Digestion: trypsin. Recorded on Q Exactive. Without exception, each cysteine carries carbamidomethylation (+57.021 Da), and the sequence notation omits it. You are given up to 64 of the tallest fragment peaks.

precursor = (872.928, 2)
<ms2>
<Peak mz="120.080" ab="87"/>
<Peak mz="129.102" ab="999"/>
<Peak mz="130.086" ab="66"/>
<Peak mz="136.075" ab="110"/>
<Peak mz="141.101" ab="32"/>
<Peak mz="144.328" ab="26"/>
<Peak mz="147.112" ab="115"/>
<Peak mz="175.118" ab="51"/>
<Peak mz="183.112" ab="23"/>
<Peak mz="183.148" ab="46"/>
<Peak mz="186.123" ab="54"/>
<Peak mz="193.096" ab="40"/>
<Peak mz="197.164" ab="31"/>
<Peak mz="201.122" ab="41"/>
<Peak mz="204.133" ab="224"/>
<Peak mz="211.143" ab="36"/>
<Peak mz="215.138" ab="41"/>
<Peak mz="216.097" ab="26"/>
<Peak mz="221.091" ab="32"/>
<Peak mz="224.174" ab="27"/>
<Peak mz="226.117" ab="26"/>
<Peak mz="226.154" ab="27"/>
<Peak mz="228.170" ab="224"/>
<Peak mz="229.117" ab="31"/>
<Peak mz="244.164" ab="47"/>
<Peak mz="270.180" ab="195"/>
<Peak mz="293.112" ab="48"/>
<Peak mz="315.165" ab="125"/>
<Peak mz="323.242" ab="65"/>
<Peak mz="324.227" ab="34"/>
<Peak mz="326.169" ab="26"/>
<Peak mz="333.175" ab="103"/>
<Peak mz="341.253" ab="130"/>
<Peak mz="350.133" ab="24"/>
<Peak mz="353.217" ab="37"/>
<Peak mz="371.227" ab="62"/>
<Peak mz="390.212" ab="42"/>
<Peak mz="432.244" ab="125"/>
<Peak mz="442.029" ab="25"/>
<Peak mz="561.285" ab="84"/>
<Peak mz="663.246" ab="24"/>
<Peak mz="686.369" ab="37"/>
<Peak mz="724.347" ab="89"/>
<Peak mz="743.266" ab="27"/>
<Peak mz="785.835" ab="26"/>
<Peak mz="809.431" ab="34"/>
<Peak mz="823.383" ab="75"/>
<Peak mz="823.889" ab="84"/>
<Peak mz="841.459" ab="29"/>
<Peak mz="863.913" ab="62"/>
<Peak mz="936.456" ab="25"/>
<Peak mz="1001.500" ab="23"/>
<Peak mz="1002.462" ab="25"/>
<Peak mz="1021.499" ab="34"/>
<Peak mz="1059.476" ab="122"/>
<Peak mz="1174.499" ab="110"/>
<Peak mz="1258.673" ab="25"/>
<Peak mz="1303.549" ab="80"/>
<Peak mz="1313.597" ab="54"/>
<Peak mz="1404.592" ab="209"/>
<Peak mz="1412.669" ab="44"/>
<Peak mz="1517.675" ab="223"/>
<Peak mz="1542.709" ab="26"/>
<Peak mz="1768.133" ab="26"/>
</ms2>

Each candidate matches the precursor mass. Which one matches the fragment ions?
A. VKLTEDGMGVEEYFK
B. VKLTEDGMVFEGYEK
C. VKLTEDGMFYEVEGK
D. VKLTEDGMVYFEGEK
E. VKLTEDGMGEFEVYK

Candidate C: VKLTEDGMFYEVEGK.

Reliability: confident, 99%
Fragment assignments: y1 147.11, y2 204.13, y3 333.18, y4 432.24, y5 561.29, y6 724.35, y8 1002.46, y9 1059.48, y10 1174.50, y11 1303.55, y12 1404.59, y13 1517.68, y14^2 823.38, b2 228.17, b3 341.25, b6 686.37, b9 1021.50, b11 1313.60, b12 1412.67, y1-18 129.10, y1-17 130.09, y2-18 186.12, y3-18 315.17, b2-17 211.14, b3-18 323.24, b3-17 324.23, precursor-18^2 863.91, internal-EV-28 201.12, internal-LT 215.14, internal-EV 229.12, internal-YE 293.11, immonium F 120.08, immonium Y 136.08, y14^2 13C 823.89